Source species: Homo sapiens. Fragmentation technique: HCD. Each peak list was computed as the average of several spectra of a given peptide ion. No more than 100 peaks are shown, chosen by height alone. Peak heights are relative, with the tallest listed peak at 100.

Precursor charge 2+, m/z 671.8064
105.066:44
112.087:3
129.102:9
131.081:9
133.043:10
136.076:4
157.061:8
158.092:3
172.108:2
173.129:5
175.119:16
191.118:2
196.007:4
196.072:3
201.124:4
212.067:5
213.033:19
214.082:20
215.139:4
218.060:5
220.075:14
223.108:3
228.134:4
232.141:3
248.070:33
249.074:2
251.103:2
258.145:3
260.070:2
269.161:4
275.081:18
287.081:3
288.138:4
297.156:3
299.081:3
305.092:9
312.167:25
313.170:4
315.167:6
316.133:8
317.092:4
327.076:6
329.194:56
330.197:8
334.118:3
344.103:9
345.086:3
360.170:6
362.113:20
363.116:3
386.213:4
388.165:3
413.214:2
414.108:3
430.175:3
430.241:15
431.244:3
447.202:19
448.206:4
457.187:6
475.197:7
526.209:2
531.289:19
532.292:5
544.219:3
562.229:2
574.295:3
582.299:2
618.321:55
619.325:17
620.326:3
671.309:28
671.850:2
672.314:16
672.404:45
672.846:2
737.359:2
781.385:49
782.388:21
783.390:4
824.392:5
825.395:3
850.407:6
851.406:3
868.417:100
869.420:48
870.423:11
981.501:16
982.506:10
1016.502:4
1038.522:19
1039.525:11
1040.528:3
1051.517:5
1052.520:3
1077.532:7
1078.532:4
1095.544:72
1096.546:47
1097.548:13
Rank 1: SC(+57.02)GGLSYSTTPGR
P(correct): 99%
Calculated mass: 1341.5983 Da
Matched intensity: 74%
Protein: Keratin, type II cuticular Hb5 (KRT85, P78386)
Position in protein: 453-465
Assigned peaks: 112.09: imm. R-NH3, 133.04: imm. C(cam), 136.08: imm. Y, 158.09: y1-NH3, 173.13: int. LS-CO, 175.12: y1, 201.12: int. LS, 218.06: int. C(+57.02)G, 220.08: a2, 223.11: int. SY-CO, 228.13: int. GGL, 232.14: y2, 248.07: b2, 249.07: b2 iso1, 251.10: int. SY, 258.15: int. GLS, 275.08: int. C(+57.02)GG, 287.08: b3-H2O, 305.09: b3, 312.17: y3-NH3, 313.17: y3-NH3 iso1, 315.17: int. GGLS, 329.19: y3, 330.20: y3 iso1, 334.12: a4, 344.10: b4-H2O, 362.11: b4, 363.12: b4 iso1, 388.17: int. C(+57.02)GGL, 413.21: y4-NH3, 430.24: y4, 431.24: y4 iso1, 447.20: a5, 448.21: a5 iso1, 457.19: b5-H2O, 475.20: b5, 531.29: y5, 532.29: y5 iso1, 544.22: b6-H2O, 562.23: b6, 618.32: y6, 619.33: y6 iso1, 620.33: y6 iso2, 781.39: y7, 782.39: y7 iso1, 783.39: y7 iso2, 850.41: y8-H2O, 851.41: y8-H2O iso1, 868.42: y8, 869.42: y8 iso1, 870.42: y8 iso2, 981.50: y9, 982.51: y9 iso1, 1038.52: y10, 1039.53: y10 iso1, 1040.53: y10 iso2, 1077.53: y11-H2O, 1078.53: y11-H2O iso1, 1095.54: y11, 1096.55: y11 iso1, 1097.55: y11 iso2